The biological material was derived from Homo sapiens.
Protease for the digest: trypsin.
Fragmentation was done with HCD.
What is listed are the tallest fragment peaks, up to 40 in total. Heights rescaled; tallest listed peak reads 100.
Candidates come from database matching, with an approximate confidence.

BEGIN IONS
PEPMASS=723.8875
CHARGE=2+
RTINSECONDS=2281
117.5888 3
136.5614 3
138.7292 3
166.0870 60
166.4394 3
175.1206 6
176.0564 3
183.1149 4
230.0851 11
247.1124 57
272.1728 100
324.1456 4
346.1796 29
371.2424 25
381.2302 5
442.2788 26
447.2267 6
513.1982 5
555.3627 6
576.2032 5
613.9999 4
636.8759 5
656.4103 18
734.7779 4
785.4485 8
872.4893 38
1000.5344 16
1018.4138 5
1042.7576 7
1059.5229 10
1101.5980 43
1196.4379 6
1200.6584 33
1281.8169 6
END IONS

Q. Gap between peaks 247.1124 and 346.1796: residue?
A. The difference is 99.0672, which corresponds to valine (V), residue mass 99.0684.

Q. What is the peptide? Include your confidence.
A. {"VM[Oxidation]VTQSETLAVPR": "secure, 99%"}

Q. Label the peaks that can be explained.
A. 272.1728 (y2); 247.1124 (b2); 1101.5980 (y10); 872.4893 (y8); 1200.6584 (y11); 346.1796 (b3); 442.2788 (y4); 371.2424 (y3); 656.4103 (y6); 1000.5344 (y9); 1059.5229 (b10-17); 785.4485 (y7); 175.1206 (y1); 555.3627 (y5); 447.2267 (b4); 183.1149 (b2-64)

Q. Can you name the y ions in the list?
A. y1, y2, y3, y4, y5, y6, y7, y8, y9, y10 and y11.